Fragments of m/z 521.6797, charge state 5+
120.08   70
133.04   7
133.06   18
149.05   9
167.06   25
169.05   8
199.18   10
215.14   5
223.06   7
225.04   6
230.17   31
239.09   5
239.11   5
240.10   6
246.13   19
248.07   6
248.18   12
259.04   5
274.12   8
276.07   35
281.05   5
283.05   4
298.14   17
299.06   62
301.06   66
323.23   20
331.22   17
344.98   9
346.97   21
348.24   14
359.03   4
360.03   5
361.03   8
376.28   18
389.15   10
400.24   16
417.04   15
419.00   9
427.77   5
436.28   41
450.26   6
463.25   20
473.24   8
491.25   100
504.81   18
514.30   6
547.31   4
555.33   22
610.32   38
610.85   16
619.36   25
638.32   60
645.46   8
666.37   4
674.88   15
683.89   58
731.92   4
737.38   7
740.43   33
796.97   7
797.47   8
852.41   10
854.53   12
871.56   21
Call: [TMT6plex]-TC[Carbamidomethyl]FVDC[Carbamidomethyl]LIEQTHPEIRK[TMT6plex]
Probability: 0.99
Close rivals: none
Error: +0.6 ppm
Backbone bonds with an ion: 14 of 16
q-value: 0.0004
Protein: 116 kDa U5 small nuclear ribonucleoprotein component (EFTUD2, Q15029)
Taxon: Homo sapiens
Fragment matches: 491.25 (b2), 120.08 (imm F), 638.32 (b3), 683.89 (y9 2+), 436.28 (y5 2+), 610.32 (a3), 276.07 (DC[Carbamidomethyl] internal), 740.43 (y10 2+), 230.17 (tag ion), 619.36 (y8 2+), 555.33 (y7 2+), 871.56 (y5), 463.25 (a2), 323.23 (y3 2+), 246.13 (C[Carbamidomethyl]L-CO internal), 376.28 (y1), 504.81 (y6 2+), 331.22 (b1), 610.85 (y8-NH3 2+), 674.88 (y9-H2O 2+), 854.53 (y5-NH3), 389.15 (DC[Carbamidomethyl]L internal), 852.41 (b5), 473.24 (b2-H2O), 797.47 (y11 2+ iso1), 645.46 (y3), 274.12 (C[Carbamidomethyl]L internal), 796.97 (y11 2+), 133.04 (imm C(cam)), 737.38 (b4), 248.07 (DC[Carbamidomethyl]-CO internal), 239.11 (TH internal), 427.77 (y5-NH3 2+), 731.92 (y10-NH3 2+)

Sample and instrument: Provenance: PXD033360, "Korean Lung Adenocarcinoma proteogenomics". This one is from Homo sapiens. Recorded for this sample: material: lung tissue; clinical group: never-smoker lung adenocarcinoma without EGFR or ALK alteration; extract: tryptic peptides, high-pH reversed-phase fraction, global proteome; fraction: 5. Proteins were cut into peptides with trypsin. Spectra from Q Exactive, fragmentation method HCD.